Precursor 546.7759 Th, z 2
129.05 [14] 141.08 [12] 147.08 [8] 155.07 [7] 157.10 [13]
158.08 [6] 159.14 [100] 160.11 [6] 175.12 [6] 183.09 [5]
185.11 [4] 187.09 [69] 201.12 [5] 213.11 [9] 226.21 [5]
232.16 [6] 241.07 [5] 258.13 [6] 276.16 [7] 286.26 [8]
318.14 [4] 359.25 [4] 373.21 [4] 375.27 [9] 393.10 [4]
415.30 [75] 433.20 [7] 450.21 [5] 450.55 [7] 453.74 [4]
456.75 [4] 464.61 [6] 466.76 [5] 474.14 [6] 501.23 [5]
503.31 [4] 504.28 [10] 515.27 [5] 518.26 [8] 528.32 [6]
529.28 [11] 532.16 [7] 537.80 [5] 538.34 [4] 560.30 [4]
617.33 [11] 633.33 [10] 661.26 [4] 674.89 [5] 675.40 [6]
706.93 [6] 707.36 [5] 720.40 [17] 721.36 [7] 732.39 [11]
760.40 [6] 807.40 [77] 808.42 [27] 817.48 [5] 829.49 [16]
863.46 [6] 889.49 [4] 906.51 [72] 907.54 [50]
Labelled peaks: 147.08 [y1 +K], 276.16 [y2 +E], 375.27 [y3 +V], 504.28 [y4 +E], 633.33 [y5 +E], 720.40 [y6 +S], 807.40 [y7 +S], 906.51 [y8 +V], 453.74 [y8^2], 503.31 [y9^2 +V], 187.09 [b2 +SV], 286.26 [b3 +V], 373.21 [b4 +S], 817.48 [b8], 129.05 [y1-H2O], 889.49 [y8-NH3], 159.14 [a2], 537.80 [precursor-H2O^2], 721.36 [y6+i], 808.42 [y7+i], 907.54 [y8+i]
Top hit: SVVSSEEVEK
Estimated confidence: secure
Lower-ranked matches: n/a
PTMs: none | Precursor error: +2.4 ppm | Intensity explained: 59% | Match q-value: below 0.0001 | From protein: PUA domain containing protein (Nmar_0695, A9A4A2) | Protein positions: 123-132 | Residues whose order the peaks leave open: none

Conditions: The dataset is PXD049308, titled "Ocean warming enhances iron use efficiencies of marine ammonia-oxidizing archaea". Organism(s): Nitrosopumilus maritimus SCM1. The sample: strain: SCM1; material: whole cells; medium: trace metal clean medium with 1 mM ammonia. For digestion, trypsin was used. Spectra from Orbitrap Fusion. Fragments were measured at unit resolution, so match them within 0.5 m/z.